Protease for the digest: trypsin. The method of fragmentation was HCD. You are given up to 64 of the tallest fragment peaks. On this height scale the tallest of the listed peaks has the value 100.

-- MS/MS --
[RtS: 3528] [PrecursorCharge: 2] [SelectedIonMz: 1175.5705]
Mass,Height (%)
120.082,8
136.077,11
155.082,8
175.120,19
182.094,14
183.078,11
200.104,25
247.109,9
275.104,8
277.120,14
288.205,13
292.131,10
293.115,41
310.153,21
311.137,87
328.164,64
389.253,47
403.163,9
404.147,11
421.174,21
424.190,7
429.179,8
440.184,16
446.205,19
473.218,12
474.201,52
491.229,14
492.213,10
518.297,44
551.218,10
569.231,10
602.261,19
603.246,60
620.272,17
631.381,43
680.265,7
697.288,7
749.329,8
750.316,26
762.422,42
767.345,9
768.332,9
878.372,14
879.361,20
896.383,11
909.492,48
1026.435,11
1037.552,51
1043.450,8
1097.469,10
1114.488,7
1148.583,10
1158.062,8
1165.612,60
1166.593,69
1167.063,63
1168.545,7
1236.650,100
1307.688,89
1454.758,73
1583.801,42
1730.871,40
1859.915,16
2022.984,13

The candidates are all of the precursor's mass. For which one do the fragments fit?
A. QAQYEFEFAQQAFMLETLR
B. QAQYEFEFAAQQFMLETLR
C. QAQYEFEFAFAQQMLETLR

Option B, QAQYEFEFAAQQFMLETLR.

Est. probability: 0.99
Peak identities: immonium F 120.082 | immonium Y 136.077 | y1 175.120 | b2-H2O 182.094 | b2-NH3 183.078 | b2 200.104 | internal-YE-H2O 275.104 | internal-EF 277.120 | y2 288.205 | internal-QY 292.131 | internal-YE 293.115 | b3-H2O 310.153 | b3-NH3 311.137 | b3 328.164 | y3 389.253 | internal-QYE-H2O 403.163 | internal-QYE 421.174 | internal-FEF 424.190 | internal-YEF 440.184 | b4-H2O 473.218 | b4-NH3 474.201 | b4 491.229 | internal-AQYE 492.213 | y4 518.297 | internal-YEFE 569.231 | b5-H2O 602.261 | b5-NH3 603.246 | b5 620.272 | y5 631.381 | b6-H2O 749.329 | b6-NH3 750.316 | y6 762.422 | b6 767.345 | b7-H2O 878.372 | b7-NH3 879.361 | b7 896.383 | y7 909.492 | b8-NH3 1026.435 | y8 1037.552 | b8 1043.450 | b9-NH3 1097.469 | b9 1114.488 | y9-NH3 1148.583 | y9 1165.612 | p-NH3++ 1167.063 | y10 1236.650 | y11 1307.688 | y12 1454.758 | y13 1583.801 | y14 1730.871 | y15 1859.915 | y16 2022.984